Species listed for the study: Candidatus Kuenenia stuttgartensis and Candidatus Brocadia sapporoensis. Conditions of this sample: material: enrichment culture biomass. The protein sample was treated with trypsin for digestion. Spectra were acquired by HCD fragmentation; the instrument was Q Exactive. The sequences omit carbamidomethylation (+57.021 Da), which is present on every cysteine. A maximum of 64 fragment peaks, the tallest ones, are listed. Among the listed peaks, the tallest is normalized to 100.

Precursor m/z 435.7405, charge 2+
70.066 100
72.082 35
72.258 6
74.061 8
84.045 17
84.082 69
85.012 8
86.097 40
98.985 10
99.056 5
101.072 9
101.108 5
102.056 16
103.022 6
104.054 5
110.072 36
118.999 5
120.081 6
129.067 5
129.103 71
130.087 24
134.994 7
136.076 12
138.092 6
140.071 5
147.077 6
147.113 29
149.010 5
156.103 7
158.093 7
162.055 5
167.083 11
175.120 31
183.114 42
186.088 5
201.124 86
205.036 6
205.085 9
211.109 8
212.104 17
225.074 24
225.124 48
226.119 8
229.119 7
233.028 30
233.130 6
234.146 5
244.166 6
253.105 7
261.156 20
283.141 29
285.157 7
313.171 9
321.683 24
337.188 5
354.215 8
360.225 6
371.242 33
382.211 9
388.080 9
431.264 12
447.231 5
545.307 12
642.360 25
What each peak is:
y1: 147.113
y2: 261.156
y3: 360.225
y4: 431.264
y5: 545.307
y6: 642.360
y6++: 321.683
b2: 229.119
y1-H2O: 129.103
y1-NH3: 130.087
y6-NH3++: 313.171
b2-H2O: 211.109
a1: 102.056
a2: 201.124
int PNA: 283.141
int NAV: 285.157
int VPNA: 382.211
P immonium: 70.066
V immonium: 72.082
E-H2O immonium: 84.045
K-NH3 immonium: 84.082
K immonium: 101.108
First choice: EVPNAVNK - 99%
Calculated monoisotopic mass: 869.4607 Da | Share of listed intensity explained: 54%